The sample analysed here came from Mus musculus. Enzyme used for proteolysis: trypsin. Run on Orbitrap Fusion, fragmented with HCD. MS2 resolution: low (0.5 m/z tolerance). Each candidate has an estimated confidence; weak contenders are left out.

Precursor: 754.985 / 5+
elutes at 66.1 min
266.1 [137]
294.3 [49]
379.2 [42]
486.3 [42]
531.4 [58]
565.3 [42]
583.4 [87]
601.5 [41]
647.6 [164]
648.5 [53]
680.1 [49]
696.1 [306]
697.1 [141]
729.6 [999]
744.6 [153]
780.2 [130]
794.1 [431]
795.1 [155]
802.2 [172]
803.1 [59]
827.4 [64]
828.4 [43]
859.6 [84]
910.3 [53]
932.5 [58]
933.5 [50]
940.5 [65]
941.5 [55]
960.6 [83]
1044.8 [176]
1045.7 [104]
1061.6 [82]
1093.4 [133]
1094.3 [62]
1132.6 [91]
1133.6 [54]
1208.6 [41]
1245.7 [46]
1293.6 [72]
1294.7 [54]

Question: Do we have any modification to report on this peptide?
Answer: Nope.

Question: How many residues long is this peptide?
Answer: Peptide length = 36 residues.

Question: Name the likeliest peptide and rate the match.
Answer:
#1 AGHLDAEASGLRDPPVPPATTDPFLLAESDEAKVQR: very strong, 99%

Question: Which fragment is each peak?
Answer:
266.1: b3
379.2: b4
531.4: y9^2
565.3: b6
583.4: y5-18
601.5: y5
647.6: b13^2
680.1: y12^2
696.1: b14^2
744.6: b15^2
794.1: b16^2
802.2: y14^2
827.4: y7-18
828.4: y7-18 isotope
859.6: y15^2
932.5: y8
960.6: y17^2
1044.8: y19^2
1061.6: y9
1093.4: y20^2 or y31^3
1132.6: y10
1245.7: y11
1293.6: b13
1294.7: b13 isotope

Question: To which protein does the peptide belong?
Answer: Leucine zipper putative tumor suppressor 2 (Lzts2, Q91YU6), residues 529 to 564.

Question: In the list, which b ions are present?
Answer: b3, b4, b6, b13, b14, b15 and b16.

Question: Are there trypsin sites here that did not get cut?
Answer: Cleavage was missed after R12 and K33, for a total of 2.